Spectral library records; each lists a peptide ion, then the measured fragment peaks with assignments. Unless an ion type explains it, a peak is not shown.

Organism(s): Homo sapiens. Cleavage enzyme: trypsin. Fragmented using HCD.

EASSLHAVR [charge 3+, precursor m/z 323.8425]
mz = 102.056; abundance = 9; label = a1
mz = 110.072; abundance = 31; label = immonium H
mz = 112.087; abundance = 3; label = immonium R-NH3
mz = 131.082; abundance = 3; label = internal AS-CO
mz = 147.077; abundance = 10; label = internal SS-CO
mz = 158.093; abundance = 1; label = y1-NH3
mz = 159.077; abundance = 4; label = internal AS
mz = 171.113; abundance = 1; label = internal AV
mz = 173.092; abundance = 10; label = a2
mz = 173.129; abundance = 17; label = internal SL-CO
mz = 175.072; abundance = 12; label = internal SS
mz = 175.119; abundance = 21; label = y1
mz = 183.077; abundance = 29; label = b2-H2O
mz = 201.124; abundance = 4; label = internal SL
mz = 209.104; abundance = 3; label = internal HA
mz = 223.156; abundance = 3; label = internal LH-CO
mz = 241.646; abundance = 85; label = y4^2
mz = 251.151; abundance = 5; label = internal LH
mz = 257.149; abundance = 3; label = y7^3
mz = 270.109; abundance = 5; label = b3-H2O
mz = 274.188; abundance = 10; label = y2
mz = 298.187; abundance = 37; label = y5^2
mz = 320.171; abundance = 1; label = internal SLH-H2O
mz = 328.199; abundance = 1; label = y3-NH3
mz = 332.699; abundance = 4; label = y6-H2O^2
mz = 338.183; abundance = 3; label = internal SLH
mz = 341.704; abundance = 46; label = y6^2
mz = 345.225; abundance = 58; label = y3
mz = 376.215; abundance = 10; label = y7-H2O^2
mz = 385.220; abundance = 100; label = y7^2
mz = 411.733; abundance = 6; label = y8-H2O^2
mz = 420.738; abundance = 11; label = y8^2
mz = 425.215; abundance = 6; label = internal SSLH
mz = 465.258; abundance = 3; label = y4-NH3
mz = 482.284; abundance = 75; label = y4
mz = 595.369; abundance = 19; label = y5
mz = 682.402; abundance = 8; label = y6
Match probability: 99%

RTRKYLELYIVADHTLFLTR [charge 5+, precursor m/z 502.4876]
mz = 110.071; abundance = 8; label = immonium H
mz = 120.081; abundance = 4; label = immonium F
mz = 136.076; abundance = 28; label = immonium Y
mz = 143.118; abundance = 3; label = internal VA-CO
mz = 171.113; abundance = 2; label = internal VA
mz = 175.119; abundance = 6; label = y1
mz = 185.165; abundance = 7; label = internal IV-CO
mz = 213.160; abundance = 3; label = internal IV
mz = 253.093; abundance = 5; label = internal DH
mz = 259.140; abundance = 2; label = y2-NH3
mz = 276.166; abundance = 5; label = y2
mz = 324.130; abundance = 4; label = internal ADH
mz = 389.250; abundance = 7; label = y3
mz = 408.568; abundance = 2; label = b9^3
mz = 409.753; abundance = 2; label = b6^2
mz = 423.199; abundance = 3; label = internal VADH
mz = 425.178; abundance = 2; label = internal ADHT
mz = 435.253; abundance = 13; label = y7-H2O^2
mz = 444.258; abundance = 13; label = y7^2
mz = 465.766; abundance = 3; label = b7-NH3^2
mz = 474.274; abundance = 25; label = b7^2
mz = 492.766; abundance = 6; label = y8-H2O^2
mz = 519.281; abundance = 5; label = internal YLEL
mz = 521.815; abundance = 2; label = b8-H2O^2
mz = 528.284; abundance = 15; label = y9-H2O^2
mz = 530.816; abundance = 45; label = b8^2
mz = 536.320; abundance = 14; label = y4
mz = 537.288; abundance = 31; label = y9^2
mz = 577.819; abundance = 13; label = y10-H2O^2
mz = 586.824; abundance = 54; label = y10^2
mz = 603.838; abundance = 6; label = b9-NH3^2
mz = 612.347; abundance = 100; label = b9^2
mz = 643.366; abundance = 15; label = y11^2
mz = 649.402; abundance = 18; label = y5
mz = 668.889; abundance = 22; label = b10^2
mz = 732.433; abundance = 2; label = y6-H2O
mz = 750.450; abundance = 26; label = y6
mz = 811.458; abundance = 2; label = b13^2
mz = 887.509; abundance = 7; label = y7
mz = 1002.535; abundance = 5; label = y8
mz = 1073.572; abundance = 7; label = y9
Match probability: 99%

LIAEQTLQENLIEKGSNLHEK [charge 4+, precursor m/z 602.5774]
mz = 129.102; abundance = 65; label = y1-H2O
mz = 147.113; abundance = 17; label = y1
mz = 157.134; abundance = 22; label = internal IA-CO
mz = 173.092; abundance = 30; label = internal AE-CO
mz = 185.129; abundance = 16; label = internal IA
mz = 187.144; abundance = 32; label = internal TL-CO
mz = 199.181; abundance = 100; label = a2
mz = 200.140; abundance = 14; label = internal NL-CO
mz = 201.087; abundance = 26; label = internal AE
mz = 212.104; abundance = 12; label = internal QT-H2O
mz = 215.139; abundance = 27; label = internal TL
mz = 227.176; abundance = 40; label = b2
mz = 228.135; abundance = 12; label = internal NL
mz = 230.114; abundance = 14; label = internal QT
mz = 240.099; abundance = 16; label = internal EQ-H2O
mz = 242.150; abundance = 15; label = internal LQ
mz = 243.135; abundance = 16; label = internal IE
mz = 244.093; abundance = 23; label = internal EN
mz = 258.109; abundance = 18; label = internal EQ
mz = 258.145; abundance = 21; label = y2-H2O
mz = 276.156; abundance = 13; label = y2
mz = 314.171; abundance = 22; label = internal IAE
mz = 329.147; abundance = 18; label = internal AEQ
mz = 357.177; abundance = 24; label = internal ENL
mz = 413.215; abundance = 19; label = y3
mz = 427.255; abundance = 15; label = b4
mz = 456.749; abundance = 12; label = y8^2
mz = 577.814; abundance = 17; label = y10^2
mz = 634.357; abundance = 19; label = y11^2
mz = 638.352; abundance = 17; label = b6-H2O
mz = 656.366; abundance = 16; label = b6
mz = 691.379; abundance = 18; label = y12^2
mz = 727.378; abundance = 12; label = y6
mz = 746.893; abundance = 12; label = y13-H2O^2
mz = 755.901; abundance = 20; label = y13^2
mz = 784.394; abundance = 57; label = y7
mz = 810.928; abundance = 14; label = y14-H2O^2
mz = 811.409; abundance = 37; label = y14-NH3^2
mz = 819.931; abundance = 18; label = y14^2
mz = 820.427; abundance = 22; label = y14^2 iso1
mz = 912.489; abundance = 28; label = y8
mz = 982.514; abundance = 14; label = y17-NH3^2
mz = 1024.524; abundance = 12; label = y9-NH3
mz = 1041.532; abundance = 47; label = y9
mz = 1154.614; abundance = 22; label = y10
Match probability: 99%